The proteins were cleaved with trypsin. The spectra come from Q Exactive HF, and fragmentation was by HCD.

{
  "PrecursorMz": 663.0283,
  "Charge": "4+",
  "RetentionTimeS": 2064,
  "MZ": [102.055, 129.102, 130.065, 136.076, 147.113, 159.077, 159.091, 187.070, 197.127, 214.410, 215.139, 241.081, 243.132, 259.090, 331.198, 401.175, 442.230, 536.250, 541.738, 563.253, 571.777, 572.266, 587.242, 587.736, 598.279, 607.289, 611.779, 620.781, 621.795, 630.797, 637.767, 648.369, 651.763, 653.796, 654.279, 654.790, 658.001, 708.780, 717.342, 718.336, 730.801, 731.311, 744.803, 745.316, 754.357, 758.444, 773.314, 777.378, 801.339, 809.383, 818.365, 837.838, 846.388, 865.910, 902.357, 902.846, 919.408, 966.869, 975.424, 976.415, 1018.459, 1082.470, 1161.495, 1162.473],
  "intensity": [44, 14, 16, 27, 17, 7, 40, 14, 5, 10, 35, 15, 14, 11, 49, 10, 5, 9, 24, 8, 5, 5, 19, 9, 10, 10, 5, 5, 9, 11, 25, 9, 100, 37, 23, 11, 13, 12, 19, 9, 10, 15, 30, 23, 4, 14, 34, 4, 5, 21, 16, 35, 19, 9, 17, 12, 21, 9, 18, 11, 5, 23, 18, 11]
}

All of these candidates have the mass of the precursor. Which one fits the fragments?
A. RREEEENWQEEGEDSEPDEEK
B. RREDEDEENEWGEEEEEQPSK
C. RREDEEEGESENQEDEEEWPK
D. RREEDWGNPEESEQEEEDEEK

B
Matched b and y ions stand at 1 for A, 14 for B, 2 for C and 1 for D.

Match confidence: 99%
Peak assignments: 147.113 y1 +K, 331.198 y3 +PS, 717.342 y6 +EEQ, 846.388 y7 +E, 975.424 y8 +E, 1161.495 y10 +GE, 401.175 b6++, 587.242 b9++ +EEN, 651.763 b10++ +E, 744.803 b11++ +W, 773.314 b12++ +G, 837.838 b13++ +E, 902.357 b14++ +E, 966.869 b15++ +E, 129.102 y1-H2O, 442.230 y4-NH3, 159.077 GE-CO internal, 187.070 GE internal, 102.055 imm. E, 159.091 imm. W